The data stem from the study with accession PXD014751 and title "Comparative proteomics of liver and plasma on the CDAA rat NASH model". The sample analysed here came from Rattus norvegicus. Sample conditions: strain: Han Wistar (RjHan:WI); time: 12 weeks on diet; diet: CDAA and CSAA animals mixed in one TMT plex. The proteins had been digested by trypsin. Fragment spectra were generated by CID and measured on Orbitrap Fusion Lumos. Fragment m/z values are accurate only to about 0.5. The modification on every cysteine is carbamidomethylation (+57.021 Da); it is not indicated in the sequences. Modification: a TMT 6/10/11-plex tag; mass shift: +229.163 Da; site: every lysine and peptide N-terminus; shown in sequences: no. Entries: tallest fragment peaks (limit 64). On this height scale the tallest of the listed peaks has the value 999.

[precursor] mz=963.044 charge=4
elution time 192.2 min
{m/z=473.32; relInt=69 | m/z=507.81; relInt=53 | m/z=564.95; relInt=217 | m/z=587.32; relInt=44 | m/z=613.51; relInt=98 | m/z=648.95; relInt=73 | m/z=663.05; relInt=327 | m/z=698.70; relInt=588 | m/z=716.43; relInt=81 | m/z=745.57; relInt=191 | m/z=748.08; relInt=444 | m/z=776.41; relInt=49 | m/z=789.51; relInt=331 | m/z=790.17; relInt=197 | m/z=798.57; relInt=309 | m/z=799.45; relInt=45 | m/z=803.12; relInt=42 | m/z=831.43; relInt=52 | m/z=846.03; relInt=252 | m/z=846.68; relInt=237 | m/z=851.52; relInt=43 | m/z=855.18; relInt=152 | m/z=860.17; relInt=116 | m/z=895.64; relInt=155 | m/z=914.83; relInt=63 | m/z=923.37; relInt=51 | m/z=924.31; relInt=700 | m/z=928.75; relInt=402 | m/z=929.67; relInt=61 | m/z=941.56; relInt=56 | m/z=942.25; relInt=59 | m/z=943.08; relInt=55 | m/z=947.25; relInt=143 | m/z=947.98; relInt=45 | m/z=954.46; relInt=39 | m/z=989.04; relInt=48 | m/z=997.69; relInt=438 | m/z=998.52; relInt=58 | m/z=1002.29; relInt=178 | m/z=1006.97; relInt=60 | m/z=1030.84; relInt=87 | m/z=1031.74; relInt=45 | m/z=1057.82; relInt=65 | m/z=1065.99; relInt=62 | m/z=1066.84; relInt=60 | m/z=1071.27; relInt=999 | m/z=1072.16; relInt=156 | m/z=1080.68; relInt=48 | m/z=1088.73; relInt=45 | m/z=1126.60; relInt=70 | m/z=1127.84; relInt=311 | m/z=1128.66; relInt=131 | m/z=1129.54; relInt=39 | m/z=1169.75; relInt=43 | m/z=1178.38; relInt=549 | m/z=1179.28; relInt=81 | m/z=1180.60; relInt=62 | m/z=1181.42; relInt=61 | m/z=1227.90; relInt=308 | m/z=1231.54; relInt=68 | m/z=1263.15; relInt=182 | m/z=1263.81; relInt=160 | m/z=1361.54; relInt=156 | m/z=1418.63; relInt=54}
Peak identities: 473.32 [y2 +PK], 716.43 [y4 +EN], 831.43 [y5 +D], 745.57 [y9(2+)], 803.12 [y10(2+) +D], 860.17 [y11(2+) +N], 895.64 [y12(2+) +A], 924.31 [y13(2+) +G], 997.69 [y14(2+) +F], 1071.27 [y15(2+) +F], 1127.84 [y16(2+) +I], 1178.38 [y17(2+) +T], 1227.90 [y18(2+) +V], 1263.15 [y19(2+) +A], 1361.54 [y21(2+) +PV], 507.81 [b6(2+)], 564.95 [b7(2+) +N], 613.51 [b8(2+) +P], 663.05 [b9(2+) +V], 698.70 [b10(2+) +A], 748.08 [b11(2+) +V], 798.57 [b12(2+) +T], 855.18 [b13(2+) +I], 928.75 [b14(2+) +F], 1002.29 [b15(2+) +F], 1030.84 [b16(2+) +G], 1180.60 [b19(2+) +AND]
Assignment: KGAGLENPVAVTIFFGANDSTLKDENPK 99%
Modified residues: only the fixed ones
Formula: C162[13C]16H286N38[15N]4O51
Calculated mass: 3848.1495 Da
Matched intensity: 69%
Precursor neutral mass: 3848.147 Da
Order not fixed by the main ion series: K1-E6, S20-K23, E25-N26, P27-K28